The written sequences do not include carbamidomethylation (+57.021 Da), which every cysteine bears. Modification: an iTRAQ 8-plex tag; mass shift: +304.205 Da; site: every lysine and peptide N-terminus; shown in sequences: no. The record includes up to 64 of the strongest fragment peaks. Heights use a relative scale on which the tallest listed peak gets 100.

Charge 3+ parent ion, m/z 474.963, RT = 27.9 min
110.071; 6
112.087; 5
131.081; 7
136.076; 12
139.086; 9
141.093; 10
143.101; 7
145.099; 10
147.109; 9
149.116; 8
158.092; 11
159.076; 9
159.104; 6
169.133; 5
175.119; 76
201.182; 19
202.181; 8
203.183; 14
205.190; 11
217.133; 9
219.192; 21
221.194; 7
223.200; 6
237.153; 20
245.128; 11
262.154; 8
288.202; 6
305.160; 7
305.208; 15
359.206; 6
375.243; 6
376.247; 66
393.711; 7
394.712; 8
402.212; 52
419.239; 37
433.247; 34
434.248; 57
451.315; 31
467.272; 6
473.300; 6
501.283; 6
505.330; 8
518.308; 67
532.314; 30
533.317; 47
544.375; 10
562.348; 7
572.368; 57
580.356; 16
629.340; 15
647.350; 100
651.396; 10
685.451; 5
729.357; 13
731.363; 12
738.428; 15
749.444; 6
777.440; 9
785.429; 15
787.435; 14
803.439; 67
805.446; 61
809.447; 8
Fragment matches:
- 451.315: y1 +K
- 580.356: y2 +E
- 651.396: y3 +A
- 738.428: y4 +S
- 376.247: b1 +A
- 473.300: b2 +P
- 572.368: b3 +V
- 685.451: b4 +I
- 562.348: y2-18
- 544.375: a3
- 305.208: tag ion
Possible peptides:
* APVISAEK - 99%
Mods: only the fixed ones; Calculated mass: 1421.8703 Da; Share of listed intensity explained: 19%; Bond coverage: 7 of 7; Cleavage: one end was not made by the enzyme; Residues the ladder does not order: none

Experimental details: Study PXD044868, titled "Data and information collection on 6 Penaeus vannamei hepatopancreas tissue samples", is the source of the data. Derived from Penaeus vannamei. The enzyme used for digestion was trypsin. Spectrometer: Q Exactive HF.